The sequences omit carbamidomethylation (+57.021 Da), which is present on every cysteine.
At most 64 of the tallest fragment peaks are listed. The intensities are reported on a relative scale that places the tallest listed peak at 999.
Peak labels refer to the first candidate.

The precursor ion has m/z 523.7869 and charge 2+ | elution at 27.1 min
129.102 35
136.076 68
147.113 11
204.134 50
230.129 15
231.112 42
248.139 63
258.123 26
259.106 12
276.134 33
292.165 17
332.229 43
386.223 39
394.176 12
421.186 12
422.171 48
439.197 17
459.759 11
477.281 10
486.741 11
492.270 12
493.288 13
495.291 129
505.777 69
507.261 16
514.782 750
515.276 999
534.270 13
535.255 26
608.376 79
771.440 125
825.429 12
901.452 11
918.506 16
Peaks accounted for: 147.113 (y1) | 204.134 (y2) | 332.229 (y3) | 495.291 (y4) | 608.376 (y5) | 771.440 (y6) | 386.223 (y6++) | 918.506 (y7) | 459.759 (y7++) | 276.134 (b2) | 439.197 (b3) | 129.102 (y1-H2O) | 477.281 (y4-H2O) | 258.123 (b2-H2O) | 259.106 (b2-NH3) | 421.186 (b3-H2O) | 422.171 (b3-NH3) | 534.270 (b4-H2O) | 535.255 (b4-NH3) | 825.429 (b6-H2O) | 248.139 (a2) | 514.782 (precursor-H2O++) | 515.276 (precursor-NH3++) | 292.165 (int. YK) | 136.076 (Imm-Y)
Top hit: QFYLYKGK
Estimated probability: 0.99
Other candidates: nothing close
Mods: none
Monoisotopic mass: 1045.5597 Da
Matched intensity: 93%
Cleavages seen: 7 of 7

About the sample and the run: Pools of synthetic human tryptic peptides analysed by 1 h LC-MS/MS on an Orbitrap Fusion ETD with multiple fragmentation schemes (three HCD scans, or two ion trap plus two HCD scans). Fragmentation = HCD. Source: synthetic peptides.